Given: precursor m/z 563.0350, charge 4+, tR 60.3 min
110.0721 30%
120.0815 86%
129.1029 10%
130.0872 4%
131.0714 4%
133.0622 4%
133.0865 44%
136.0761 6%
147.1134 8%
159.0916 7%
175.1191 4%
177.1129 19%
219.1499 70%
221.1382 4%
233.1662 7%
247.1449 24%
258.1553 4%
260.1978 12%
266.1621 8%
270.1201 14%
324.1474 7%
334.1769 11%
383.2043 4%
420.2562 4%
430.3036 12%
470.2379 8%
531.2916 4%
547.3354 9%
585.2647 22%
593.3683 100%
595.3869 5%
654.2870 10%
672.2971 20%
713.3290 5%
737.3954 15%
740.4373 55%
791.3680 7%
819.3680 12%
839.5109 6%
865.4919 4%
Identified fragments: Imm-H (110.0721), Imm-F (120.0815), y1 (133.0622), Imm-W (159.0916), b2 (258.1553), y2 (270.1201), y3 (383.2043), b4 (470.2379), b5 (585.2647), b6-H2O (654.2870), b6 (672.2971), y7 (737.3954), a7 (791.3680), b7 (819.3680), y8 (865.4919)
Leading candidate: RTPDDSFLEWHKPASVLHN (99%)
Mods: none; Share of listed intensity explained: 36%; Cleavages seen: 10 of 18; Measured neutral mass: 2248.111 Da; Cleavage: one end was not made by the enzyme

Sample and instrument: Proteins were subjected to digestion with trypsin. Instrument: Q Exactive HF; fragmentation: HCD.